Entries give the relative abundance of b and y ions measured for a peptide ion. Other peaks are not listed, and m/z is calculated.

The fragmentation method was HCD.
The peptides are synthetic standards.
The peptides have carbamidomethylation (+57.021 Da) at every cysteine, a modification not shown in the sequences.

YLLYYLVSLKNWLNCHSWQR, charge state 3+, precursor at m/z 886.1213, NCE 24
(277.155,100%) = b2
(390.239,38%) = b3
(553.302,14%) = b4
(576.289,15%) = y4
(700.817,14%) = y10^2+
(764.865,19%) = y11^2+
(821.407,26%) = y12^2+
(864.923,50%) = y13^2+
(914.457,67%) = y14^2+
(970.999,40%) = y15^2+
(1052.531,71%) = y16^2+
(1134.063,63%) = y17^2+
(1190.605,43%) = y18^2+

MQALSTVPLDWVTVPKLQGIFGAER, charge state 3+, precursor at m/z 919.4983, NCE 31
(175.119,6%) = y1
(260.106,84%) = b2
(331.143,100%) = b3
(432.220,4%) = y4
(444.228,12%) = b4
(531.260,3%) = b5
(579.289,5%) = y5
(608.346,10%) = y11^2+
(632.307,1%) = b6
(657.880,2%) = y12^2+
(692.373,1%) = y6
(708.404,4%) = y13^2+
(731.376,2%) = b7
(749.394,7%) = y7
(757.938,2%) = y14^2+
(850.978,13%) = y15^2+
(877.453,5%) = y8
(908.491,7%) = y16^2+
(965.033,1%) = y17^2+
(990.537,5%) = y9
(1004.550,2%) = b18^2+
(1013.560,80%) = y18^2+
(1056.539,1%) = b10
(1063.094,14%) = y19^2+
(1113.618,13%) = y20^2+
(1118.632,2%) = y10
(1157.134,26%) = y21^2+
(1213.676,11%) = y22^2+
(1215.684,77%) = y11
(1249.194,14%) = y23^2+
(1314.753,9%) = y12
(1415.801,23%) = y13
(1514.869,9%) = y14
(1700.948,3%) = y15
(1815.975,1%) = y16

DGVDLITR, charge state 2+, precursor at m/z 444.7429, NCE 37
(173.056,16%) = b2
(175.119,44%) = y1
(272.124,10%) = b3
(276.167,17%) = y2
(387.151,3%) = b4
(389.251,29%) = y3
(502.335,52%) = y4
(617.362,100%) = y5
(716.430,6%) = y6
(773.452,2%) = y7

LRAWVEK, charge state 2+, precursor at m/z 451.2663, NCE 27
(147.113,59%) = y1
(264.158,3%) = b4^2+
(270.192,5%) = b2
(276.155,22%) = y2
(313.692,2%) = b5^2+
(341.230,2%) = b3
(375.224,5%) = y3
(378.214,2%) = b6^2+
(394.724,2%) = y6^2+
(527.309,27%) = b4
(561.303,2%) = y4
(626.377,75%) = b5
(632.340,8%) = y5
(755.420,100%) = b6
(788.441,1%) = y6

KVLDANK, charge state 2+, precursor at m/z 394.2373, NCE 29
(147.113,52%) = y1
(261.156,23%) = y2
(332.193,29%) = y3
(447.220,18%) = y4
(560.304,100%) = y5
(659.372,85%) = y6

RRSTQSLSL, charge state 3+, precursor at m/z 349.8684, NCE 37
(132.102,100%) = y1
(157.108,8%) = b2^2+
(200.624,11%) = b3^2+
(219.134,33%) = y2
(251.148,20%) = b4^2+
(315.178,46%) = b5^2+
(358.694,75%) = b6^2+
(501.289,17%) = b4
(629.348,23%) = b5
(716.380,10%) = b6

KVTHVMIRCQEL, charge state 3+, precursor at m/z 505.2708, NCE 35
(132.102,61%) = y1
(228.171,5%) = b2
(233.642,20%) = b4^2+
(261.145,1%) = y2
(283.176,15%) = b5^2+
(329.218,5%) = b3
(348.697,4%) = b6^2+
(389.203,1%) = y3
(466.277,100%) = b4
(483.289,6%) = b8^2+
(563.305,21%) = b9^2+
(565.346,20%) = b5
(593.297,16%) = y9^2+
(627.334,33%) = b10^2+
(643.821,7%) = y10^2+
(691.855,28%) = b11^2+
(693.355,7%) = y11^2+
(696.386,6%) = b6
(705.335,27%) = y5
(809.470,2%) = b7
(818.419,45%) = y6
(949.459,61%) = y7
(1048.528,19%) = y8
(1185.587,1%) = y9

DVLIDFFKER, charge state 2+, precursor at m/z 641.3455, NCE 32
(175.119,37%) = y1
(215.103,55%) = b2
(328.187,49%) = b3
(477.756,22%) = y7^2+
(534.298,29%) = y8^2+
(579.325,14%) = y4
(726.393,43%) = y5
(841.420,100%) = y6
(954.504,72%) = y7
(1067.588,22%) = y8

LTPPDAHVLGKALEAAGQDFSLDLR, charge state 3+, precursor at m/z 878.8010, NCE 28
(175.119,20%) = y1
(215.139,28%) = b2
(288.203,100%) = y2
(403.230,10%) = y3
(516.314,5%) = y4
(600.840,8%) = b12^2+
(603.346,15%) = y5
(732.367,7%) = b7
(750.414,36%) = y6
(792.941,22%) = b16^2+
(831.436,6%) = b8
(845.942,9%) = y16^2+
(865.441,34%) = y7
(902.484,14%) = y17^2+
(952.018,7%) = y18^2+
(993.500,18%) = y8
(1001.541,6%) = b10
(1020.547,15%) = y19^2+
(1050.521,96%) = y9
(1056.066,6%) = y20^2+
(1113.579,7%) = y21^2+
(1121.559,50%) = y10
(1162.106,24%) = y22^2+
(1192.596,44%) = y11
(1210.632,60%) = y23^2+
(1321.638,26%) = y12
(1434.722,7%) = y13
(1505.759,8%) = y14